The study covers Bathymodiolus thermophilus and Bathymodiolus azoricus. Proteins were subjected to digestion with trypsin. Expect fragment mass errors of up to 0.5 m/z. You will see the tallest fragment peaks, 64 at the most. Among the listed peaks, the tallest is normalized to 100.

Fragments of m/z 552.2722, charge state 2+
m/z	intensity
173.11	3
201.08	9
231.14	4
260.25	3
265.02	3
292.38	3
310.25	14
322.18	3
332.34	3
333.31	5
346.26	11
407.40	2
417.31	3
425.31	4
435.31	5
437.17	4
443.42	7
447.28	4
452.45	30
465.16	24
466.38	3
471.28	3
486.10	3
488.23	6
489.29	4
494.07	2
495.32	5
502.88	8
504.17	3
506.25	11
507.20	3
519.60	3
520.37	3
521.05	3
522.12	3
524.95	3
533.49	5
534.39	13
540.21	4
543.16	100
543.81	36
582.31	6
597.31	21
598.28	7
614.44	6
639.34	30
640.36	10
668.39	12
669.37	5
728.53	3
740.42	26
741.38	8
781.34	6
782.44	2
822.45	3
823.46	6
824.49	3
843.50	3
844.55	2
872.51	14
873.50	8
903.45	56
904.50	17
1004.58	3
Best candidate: VTYTGSYNAK, almost certain
Elemental formula: C49H74N12O17
Monoisotopic mass: 1102.5295 Da
Intensity explained: 55%
Neutral mass: 1102.530 Da
Ions assigned: 332.34 [y3] | 495.32 [y4] | 582.31 [y5] | 639.34 [y6] | 740.42 [y7] | 903.45 [y8] | 452.45 [y8++] | 1004.58 [y9] | 201.08 [b2] | 465.16 [b4] | 346.26 [b3-H2O] | 447.28 [b4-H2O] | 173.11 [a2] | 437.17 [a4] | 543.16 [precursor-H2O++] | 640.36 [y6 13C] | 741.38 [y7 13C] | 904.50 [y8 13C]